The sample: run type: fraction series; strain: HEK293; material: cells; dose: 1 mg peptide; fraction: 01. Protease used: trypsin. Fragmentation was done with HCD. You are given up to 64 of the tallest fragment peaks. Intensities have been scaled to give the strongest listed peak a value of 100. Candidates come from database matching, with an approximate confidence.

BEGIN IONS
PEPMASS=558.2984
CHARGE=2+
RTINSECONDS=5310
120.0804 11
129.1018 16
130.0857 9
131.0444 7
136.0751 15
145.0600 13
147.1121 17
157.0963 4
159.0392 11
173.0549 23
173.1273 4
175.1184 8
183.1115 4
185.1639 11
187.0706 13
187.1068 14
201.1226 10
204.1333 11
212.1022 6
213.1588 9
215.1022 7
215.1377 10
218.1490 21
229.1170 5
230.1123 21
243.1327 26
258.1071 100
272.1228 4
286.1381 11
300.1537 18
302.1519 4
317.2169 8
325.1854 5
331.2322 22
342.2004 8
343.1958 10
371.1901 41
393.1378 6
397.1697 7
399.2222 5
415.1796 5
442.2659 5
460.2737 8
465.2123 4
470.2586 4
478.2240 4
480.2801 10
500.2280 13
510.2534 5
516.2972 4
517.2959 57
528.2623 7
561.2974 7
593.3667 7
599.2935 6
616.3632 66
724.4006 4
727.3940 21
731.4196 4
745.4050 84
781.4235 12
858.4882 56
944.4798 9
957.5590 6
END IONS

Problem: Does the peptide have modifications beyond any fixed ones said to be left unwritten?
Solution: Yes: carbamylation on the N-terminus.

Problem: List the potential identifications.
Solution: (+43.01)-DVLEVGELAK
ID confidence: near certain
Could also be: -

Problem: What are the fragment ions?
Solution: 129.1018 -> y1-H2O, 130.0857 -> y1-NH3, 131.0444 -> a1, 147.1121 -> y1, 157.0963 -> VG internal, 159.0392 -> b1, 185.1639 -> VL-CO internal, 187.0706 -> GE internal, 201.1226 -> y2-NH3, 213.1588 -> VL internal, 215.1377 -> LE-CO internal, 218.1490 -> y2, 229.1170 -> EV internal, 230.1123 -> a2, 243.1327 -> LE internal, 258.1071 -> b2, 286.1381 -> EVG internal, 300.1537 -> GEL internal, 331.2322 -> y3, 342.2004 -> VLE internal, 343.1958 -> a3, 371.1901 -> b3, 399.2222 -> LEVG internal, 415.1796 -> EVGE internal, 442.2659 -> y4-H2O, 460.2737 -> y4, 500.2280 -> b4, 517.2959 -> y5, 616.3632 -> y6, 727.3940 -> y7-H2O, 745.4050 -> y7, 858.4882 -> y8, 957.5590 -> y9

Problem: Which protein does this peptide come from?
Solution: N-alpha-acetyltransferase 50 (NAA50, Q9GZZ1), residues 38 to 47.